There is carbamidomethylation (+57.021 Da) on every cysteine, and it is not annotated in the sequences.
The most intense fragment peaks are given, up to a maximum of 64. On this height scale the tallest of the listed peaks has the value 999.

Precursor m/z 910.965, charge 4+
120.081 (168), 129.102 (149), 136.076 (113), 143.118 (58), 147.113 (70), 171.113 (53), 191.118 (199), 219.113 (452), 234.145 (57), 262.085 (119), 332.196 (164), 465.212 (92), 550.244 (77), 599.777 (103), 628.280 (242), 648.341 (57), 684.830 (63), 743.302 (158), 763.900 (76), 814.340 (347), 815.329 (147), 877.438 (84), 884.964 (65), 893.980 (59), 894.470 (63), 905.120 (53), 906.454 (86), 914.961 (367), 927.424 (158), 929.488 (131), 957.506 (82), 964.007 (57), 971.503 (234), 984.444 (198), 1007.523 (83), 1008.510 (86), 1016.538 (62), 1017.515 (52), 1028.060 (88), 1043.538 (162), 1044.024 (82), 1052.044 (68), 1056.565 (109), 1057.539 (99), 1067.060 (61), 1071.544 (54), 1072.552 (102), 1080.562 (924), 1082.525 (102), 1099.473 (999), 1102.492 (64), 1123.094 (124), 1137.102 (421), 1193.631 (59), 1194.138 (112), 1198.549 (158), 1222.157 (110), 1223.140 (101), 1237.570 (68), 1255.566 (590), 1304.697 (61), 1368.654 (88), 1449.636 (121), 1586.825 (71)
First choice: AFLPAMIANNHGHLVSIASSAGLIGVN(deam)GLADYCASK
How sure: high
Modified residues: deamidation on N27
Cleavages seen: 22 of 35
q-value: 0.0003
Order taken from the database: A1-F2, A5-N9, H11-V15, S16-I17, A18-S20, C33-A34
What each peak is:
m/z 120.08: imm F
m/z 129.10: y1-H2O
m/z 136.08: imm Y
m/z 143.12: GL-CO internal
m/z 147.11: y1
m/z 171.11: GL internal
m/z 191.12: a2
m/z 219.11: b2
m/z 234.15: y2
m/z 332.20: b3
m/z 465.21: y4
m/z 550.24: y10 2+
m/z 599.78: y11 2+
m/z 628.28: y5
m/z 684.83: y13 2+
m/z 743.30: y6
m/z 814.34: y7
m/z 884.96: b17-H2O 2+
m/z 893.98: b17 2+
m/z 906.45: precursor-H2O 4+
m/z 927.42: y8
m/z 929.49: b9
m/z 964.01: b19-H2O 2+
m/z 984.44: y9
m/z 1007.52: b20-H2O 2+
m/z 1016.54: b20 2+
m/z 1043.54: b10
m/z 1052.04: b21 2+
m/z 1071.54: y32 3+
m/z 1080.56: b22 2+
m/z 1099.47: y10
m/z 1137.10: b23 2+
m/z 1193.63: b24 2+
m/z 1194.14: b24 2+ isotope
m/z 1198.55: y11
m/z 1222.16: b25 2+
m/z 1237.57: y12-H2O
m/z 1255.57: y12
m/z 1368.65: y13
m/z 1586.83: b15

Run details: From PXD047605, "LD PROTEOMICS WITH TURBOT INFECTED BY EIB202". Species sampled: Scophthalmus maximus. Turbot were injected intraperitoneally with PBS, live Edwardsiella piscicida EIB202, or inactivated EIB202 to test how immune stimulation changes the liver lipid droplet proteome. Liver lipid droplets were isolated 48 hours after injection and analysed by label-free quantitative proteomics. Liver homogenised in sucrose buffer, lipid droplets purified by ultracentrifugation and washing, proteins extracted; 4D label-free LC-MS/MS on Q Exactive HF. Digestion of the proteins employed trypsin. Spectra from Q Exactive HF, fragmentation method HCD.